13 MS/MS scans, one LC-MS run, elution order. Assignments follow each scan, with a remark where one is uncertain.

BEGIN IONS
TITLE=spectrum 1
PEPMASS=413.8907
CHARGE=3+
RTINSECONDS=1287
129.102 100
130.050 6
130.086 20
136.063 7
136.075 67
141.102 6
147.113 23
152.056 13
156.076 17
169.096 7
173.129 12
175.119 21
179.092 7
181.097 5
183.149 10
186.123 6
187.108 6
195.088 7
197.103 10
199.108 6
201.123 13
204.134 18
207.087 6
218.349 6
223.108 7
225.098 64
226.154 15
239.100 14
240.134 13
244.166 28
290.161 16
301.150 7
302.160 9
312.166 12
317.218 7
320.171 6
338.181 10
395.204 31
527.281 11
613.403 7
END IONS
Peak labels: {"y1 +K": 147.113, "y2 +P": 244.166, "y3++ +E": 187.108, "y5 +GP": 527.281, "y1-H2O": 129.102, "y1-NH3": 130.086, "y2-H2O": 226.154, "b2-H2O": 240.134, "b3-H2O++": 169.096}
Rank 1: KEPTEKGPEPK
How sure: 0.90
Next best: none found

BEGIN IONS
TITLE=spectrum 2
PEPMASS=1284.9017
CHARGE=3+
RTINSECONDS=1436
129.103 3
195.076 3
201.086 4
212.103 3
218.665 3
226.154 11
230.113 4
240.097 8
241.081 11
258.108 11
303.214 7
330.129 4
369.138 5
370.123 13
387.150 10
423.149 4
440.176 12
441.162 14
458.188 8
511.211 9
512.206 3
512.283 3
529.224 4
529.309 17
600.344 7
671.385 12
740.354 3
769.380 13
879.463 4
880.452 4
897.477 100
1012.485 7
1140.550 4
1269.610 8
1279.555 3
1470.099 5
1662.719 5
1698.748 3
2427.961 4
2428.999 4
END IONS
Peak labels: {"y2 +RK": 303.214, "y4 +PE": 529.309, "y5 +A": 600.344, "y6 +A": 671.385, "y8 +PE": 897.477, "y11 +EQD": 1269.610, "b2 +QE": 258.108, "b3 +E": 387.150, "b4 +A": 458.188, "b5 +A": 529.224, "y1-H2O": 129.103, "y4-NH3": 512.283, "y8-H2O": 879.463, "y8-NH3": 880.452, "b2-H2O": 240.097, "b2-NH3": 241.081, "b3-H2O": 369.138, "b3-NH3": 370.123, "b4-H2O": 440.176, "b4-NH3": 441.162, "b5-H2O": 511.211, "b25-NH3++": 1470.099, "a2": 230.113, "internal EA": 201.086, "internal PK": 226.154, "internal EEA": 330.129, "internal PKQEQE": 740.354}
Rank 1: QEEAAPKQEQEREQGSEQEEQDEQDPEAAPERK
How sure: 0.90
Next best: none found

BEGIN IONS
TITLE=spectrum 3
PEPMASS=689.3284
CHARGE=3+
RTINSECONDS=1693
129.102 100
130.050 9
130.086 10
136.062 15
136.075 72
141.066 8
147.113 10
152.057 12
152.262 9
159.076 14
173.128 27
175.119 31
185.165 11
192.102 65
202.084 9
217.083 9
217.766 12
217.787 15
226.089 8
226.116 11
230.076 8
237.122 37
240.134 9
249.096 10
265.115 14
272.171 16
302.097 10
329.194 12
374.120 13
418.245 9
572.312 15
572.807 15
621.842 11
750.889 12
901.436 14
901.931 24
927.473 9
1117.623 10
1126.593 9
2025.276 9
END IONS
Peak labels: {"y1 +R": 175.119, "y2 +P": 272.171, "y3 +G": 329.194, "y10++": 572.312, "y11++ +V": 621.842, "y13++ +EE": 750.889, "y16++ +GED": 901.436, "b2 +YT": 265.115, "y10-NH3": 1126.593, "a2": 237.122, "internal GED": 302.097, "internal EDE": 374.120, "Y immonium": 136.075, "y16++ M+1": 901.931}
Rank 1: YTGEDEEVPQHAQPRGPR
How sure: 0.90
Next best: none found

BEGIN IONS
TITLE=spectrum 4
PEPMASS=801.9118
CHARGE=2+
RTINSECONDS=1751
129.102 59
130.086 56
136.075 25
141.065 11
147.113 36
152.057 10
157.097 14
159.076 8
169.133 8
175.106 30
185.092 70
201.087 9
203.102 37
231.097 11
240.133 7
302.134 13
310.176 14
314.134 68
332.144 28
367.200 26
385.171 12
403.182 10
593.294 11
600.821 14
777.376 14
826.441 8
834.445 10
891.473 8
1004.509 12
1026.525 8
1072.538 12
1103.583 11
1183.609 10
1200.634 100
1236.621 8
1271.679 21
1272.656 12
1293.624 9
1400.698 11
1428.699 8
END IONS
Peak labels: {"y1 +K": 147.113, "y2 +Y": 310.176, "y3 +G": 367.200, "y5 +PE": 593.294, "y7 +PS": 777.376, "y9 +AR": 1004.509, "y10 +V": 1103.583, "y11 +P": 1200.634, "y11++": 600.821, "y12 +A": 1271.679, "b2 +TT": 203.102, "b3 +E": 332.144, "b4 +A": 403.182, "b8": 826.441, "b12": 1236.621, "y1-H2O": 129.102, "y1-NH3": 130.086, "y11-NH3": 1183.609, "b2-H2O": 185.092, "b3-H2O": 314.134, "b4-H2O": 385.171, "a2": 175.106, "internal EA": 201.087, "internal TE": 231.097, "internal TEA": 302.134, "Y immonium": 136.075}
Rank 1: TTEAPVARPSPEGYK
How sure: 0.99
Next best: none found

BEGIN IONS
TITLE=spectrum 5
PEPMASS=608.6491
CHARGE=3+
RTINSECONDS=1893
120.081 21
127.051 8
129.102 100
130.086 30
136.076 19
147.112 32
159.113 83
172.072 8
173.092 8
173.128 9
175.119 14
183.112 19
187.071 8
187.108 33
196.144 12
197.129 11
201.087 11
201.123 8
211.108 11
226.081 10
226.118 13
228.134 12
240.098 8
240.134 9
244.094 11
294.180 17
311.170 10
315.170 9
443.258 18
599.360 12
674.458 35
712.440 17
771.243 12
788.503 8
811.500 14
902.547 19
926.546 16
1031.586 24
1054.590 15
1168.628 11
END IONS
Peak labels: {"y1 +K": 147.112, "y4 +PQA": 443.258, "y5 +R": 599.360, "y6 +L": 712.440, "y7 +V": 811.500, "y8 +D": 926.546, "y10 +GA": 1054.590, "y11 +N": 1168.628, "b2 +LN": 228.134, "y1-H2O": 129.102, "y1-NH3": 130.086, "y2-NH3": 201.123, "b2-NH3": 211.108}
Rank 1: LNGDQQNGADVLRPQAK
How sure: 0.99
Next best: none found

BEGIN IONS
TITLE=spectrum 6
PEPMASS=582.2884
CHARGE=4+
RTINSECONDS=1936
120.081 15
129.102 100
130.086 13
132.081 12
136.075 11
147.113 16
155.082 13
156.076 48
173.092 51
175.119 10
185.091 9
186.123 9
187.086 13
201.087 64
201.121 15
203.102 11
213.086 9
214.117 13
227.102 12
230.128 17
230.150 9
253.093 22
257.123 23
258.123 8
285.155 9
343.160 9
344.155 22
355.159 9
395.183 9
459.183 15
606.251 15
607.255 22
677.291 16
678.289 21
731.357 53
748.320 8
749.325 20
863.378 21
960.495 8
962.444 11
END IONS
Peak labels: {"y1 +K": 147.113, "y6": 731.357, "y8 +TK": 960.495, "b2 +AW": 258.123, "b3 +H": 395.183, "y1-H2O": 129.102, "y1-NH3": 130.086, "a2": 230.128}
Rank 1: AWHDTEGKNDIVTKPEQTEK
How sure: 0.90
Next best: none found

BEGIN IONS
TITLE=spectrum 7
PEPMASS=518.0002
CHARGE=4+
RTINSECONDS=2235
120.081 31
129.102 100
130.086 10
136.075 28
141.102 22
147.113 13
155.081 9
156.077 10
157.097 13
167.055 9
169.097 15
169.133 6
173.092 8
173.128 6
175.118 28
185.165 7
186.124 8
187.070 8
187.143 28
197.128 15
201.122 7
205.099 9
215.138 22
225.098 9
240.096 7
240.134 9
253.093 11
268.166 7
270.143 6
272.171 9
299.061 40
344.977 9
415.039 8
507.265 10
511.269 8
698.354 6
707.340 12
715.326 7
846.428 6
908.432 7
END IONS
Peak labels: {"y1 +R": 175.118, "b2 +AP": 169.097, "b3 +A": 240.134, "a2": 141.102, "F immonium": 120.081}
Rank 1: APATLEQENHARDAEFNR
How sure: 0.50
Next best: ATPNGSGGQFASGTTAPMFAAK (confidence 0.10)

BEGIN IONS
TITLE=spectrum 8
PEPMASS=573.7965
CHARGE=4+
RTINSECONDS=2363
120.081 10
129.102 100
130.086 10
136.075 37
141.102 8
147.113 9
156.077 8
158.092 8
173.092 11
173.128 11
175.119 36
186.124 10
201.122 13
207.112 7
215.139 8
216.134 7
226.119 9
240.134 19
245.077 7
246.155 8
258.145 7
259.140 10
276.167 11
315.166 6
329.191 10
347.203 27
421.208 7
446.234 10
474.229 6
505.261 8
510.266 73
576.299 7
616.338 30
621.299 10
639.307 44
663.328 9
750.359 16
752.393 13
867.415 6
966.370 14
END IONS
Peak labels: {"y1 +K": 147.113, "y5": 505.261, "y6 +A": 576.299, "y7 +S": 663.328, "y8 +S": 750.359, "b2 +GK": 186.124, "b3 +E": 315.166, "y1-H2O": 129.102, "y1-NH3": 130.086, "y2-NH3": 201.122}
Rank 1: GKEAATAAKEKASEAVSSAADTAK
How sure: 0.90
Next best: none found

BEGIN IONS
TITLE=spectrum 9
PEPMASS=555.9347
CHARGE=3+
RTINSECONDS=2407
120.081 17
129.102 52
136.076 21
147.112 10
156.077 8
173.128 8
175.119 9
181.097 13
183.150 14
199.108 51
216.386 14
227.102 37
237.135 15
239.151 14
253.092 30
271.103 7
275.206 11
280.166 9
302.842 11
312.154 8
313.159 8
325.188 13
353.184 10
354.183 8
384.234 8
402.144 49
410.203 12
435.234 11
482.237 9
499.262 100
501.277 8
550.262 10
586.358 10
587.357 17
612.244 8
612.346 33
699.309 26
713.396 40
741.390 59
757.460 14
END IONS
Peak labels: {"y3 +HDM": 402.144, "y6 +PTV": 699.309, "b3 +VRQ": 384.234, "b4 +D": 499.262, "b5 +L": 612.346, "b6 +E": 741.390, "b2-NH3": 239.151, "b2-NH3++": 120.081, "b4-NH3": 482.237, "a6": 713.396, "precursor-NH3+++": 550.262, "internal PTVH": 435.234}
Rank 1: VRQDLEPEPTVHDM
How sure: 0.90
Next best: none found

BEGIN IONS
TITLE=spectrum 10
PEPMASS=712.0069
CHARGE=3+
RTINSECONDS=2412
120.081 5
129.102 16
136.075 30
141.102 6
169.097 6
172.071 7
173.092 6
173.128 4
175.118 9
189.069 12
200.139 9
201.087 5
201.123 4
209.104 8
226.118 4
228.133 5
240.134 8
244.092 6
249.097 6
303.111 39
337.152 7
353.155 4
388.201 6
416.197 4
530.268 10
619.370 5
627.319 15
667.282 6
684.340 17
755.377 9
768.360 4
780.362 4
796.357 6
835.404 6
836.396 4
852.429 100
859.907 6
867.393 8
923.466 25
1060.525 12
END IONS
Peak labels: {"y1 +R": 175.118, "y5": 530.268, "y6 +P": 627.319, "y7 +G": 684.340, "y8 +A": 755.377, "y9 +P": 852.429, "y10 +A": 923.466, "y11 +H": 1060.525, "y17++": 859.907, "b2 +MG": 189.069, "b3 +N": 303.111, "b4 +L": 416.197, "y9-NH3": 835.404, "a4": 388.201, "internal AP-CO": 141.102, "internal AP": 169.097, "internal GN": 172.071, "internal LS-CO": 173.128, "internal NL-CO": 200.139, "internal LS": 201.123, "internal HA": 209.104, "internal PAG": 226.118, "internal NL": 228.133, "internal APA": 240.134, "internal NE": 244.092, "internal SQH": 353.155}
Rank 1: MGNLSLNESQHAPAGPPSNGR
How sure: 0.99
Next best: none found

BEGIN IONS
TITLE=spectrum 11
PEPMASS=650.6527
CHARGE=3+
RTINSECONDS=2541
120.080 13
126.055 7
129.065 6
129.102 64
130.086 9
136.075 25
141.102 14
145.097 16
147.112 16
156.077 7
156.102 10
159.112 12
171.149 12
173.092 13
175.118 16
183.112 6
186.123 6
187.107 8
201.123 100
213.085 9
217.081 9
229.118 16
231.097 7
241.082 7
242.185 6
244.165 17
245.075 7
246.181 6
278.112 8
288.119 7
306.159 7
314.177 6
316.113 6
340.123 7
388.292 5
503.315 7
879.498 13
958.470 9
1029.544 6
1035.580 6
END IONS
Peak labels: {"y1 +K": 147.112, "y3 +LK": 388.292, "y4 +D": 503.315, "y7 +YNV": 879.498, "y9 +GV": 1035.580, "b2 +DI": 229.118, "y1-H2O": 129.102, "y1-NH3": 130.086, "a2": 201.123, "Y immonium": 136.075}
Rank 1: DIEEENGGAGVYNVDLKK
How sure: 0.90
Next best: none found

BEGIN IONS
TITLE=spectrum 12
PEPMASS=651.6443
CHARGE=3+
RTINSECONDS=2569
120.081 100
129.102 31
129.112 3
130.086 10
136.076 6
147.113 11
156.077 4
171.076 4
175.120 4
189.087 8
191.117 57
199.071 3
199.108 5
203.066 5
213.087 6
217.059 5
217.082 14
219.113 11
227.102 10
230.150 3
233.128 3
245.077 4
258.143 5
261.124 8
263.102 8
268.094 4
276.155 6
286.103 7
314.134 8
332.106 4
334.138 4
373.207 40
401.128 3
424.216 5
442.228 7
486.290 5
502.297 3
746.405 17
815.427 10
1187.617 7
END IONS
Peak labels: {"y1 +K": 147.113, "y2 +E": 276.155, "y3 +P": 373.207, "y4 +L": 486.290, "y6 +PY": 746.405, "y10": 1187.617, "b2 +AF": 219.113, "b3 +D": 334.138, "y1-H2O": 129.102, "y1-NH3": 130.086, "y2-H2O": 258.143, "a2": 191.117, "internal TS-H2O": 171.076, "internal TS": 189.087, "internal DT-H2O": 199.071, "internal EP-CO": 199.108, "internal SD": 203.066, "internal PD": 213.087, "internal DT": 217.082, "internal EP": 227.102, "internal TK": 230.150, "internal PY-CO": 233.128, "internal DE": 245.077, "internal PY": 261.124, "internal FD": 263.102, "internal PDT": 314.134, "internal SDE": 332.106, "internal PDTK": 442.228, "internal KPYL": 502.297, "F immonium": 120.081, "Y immonium": 136.076}
Rank 1: AFDTSDEPDTKPYLPEK
How sure: 0.99
Next best: none found

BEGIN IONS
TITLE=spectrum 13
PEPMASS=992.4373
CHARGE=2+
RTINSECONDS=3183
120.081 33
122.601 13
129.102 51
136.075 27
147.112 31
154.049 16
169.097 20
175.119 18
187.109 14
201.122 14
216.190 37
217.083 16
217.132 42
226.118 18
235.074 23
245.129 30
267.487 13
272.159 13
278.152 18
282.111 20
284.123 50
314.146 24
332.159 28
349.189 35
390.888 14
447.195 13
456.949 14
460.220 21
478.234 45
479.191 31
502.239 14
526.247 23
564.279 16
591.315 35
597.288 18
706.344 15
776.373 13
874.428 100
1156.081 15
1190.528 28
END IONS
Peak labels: {"y1 +K": 147.112, "y2 +M": 278.152, "y3 +A": 349.189, "y4 +E": 478.234, "y5 +I": 591.315, "y6 +D": 706.344, "y8 +PA": 874.428, "y11 +SND": 1190.528, "y1-H2O": 129.102, "y3-NH3": 332.159, "y4-H2O": 460.220, "b3-H2O": 282.111, "internal PA": 169.097, "internal IS": 201.122, "internal PF-CO": 217.132, "internal SM[Oxidation]": 235.074, "internal PF": 245.129, "internal DPA": 284.123, "internal PFSM[Oxidation]": 479.191, "internal PADIE": 526.247, "internal PADIEA": 597.288, "F immonium": 120.081}
Rank 1: DSPFSM[Oxidation]ISNDPADIEAMK
How sure: 0.99
Next best: none found

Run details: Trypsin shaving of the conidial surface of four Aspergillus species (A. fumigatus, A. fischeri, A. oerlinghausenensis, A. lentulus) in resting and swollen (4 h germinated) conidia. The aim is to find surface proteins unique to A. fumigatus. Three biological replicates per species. Experimental condition: material: conidial surface peptides (trypsin shaving); medium: potato dextrose agar. Peptides were produced with trypsin as the protease. The experiment used Q Exactive HF as its mass spectrometer.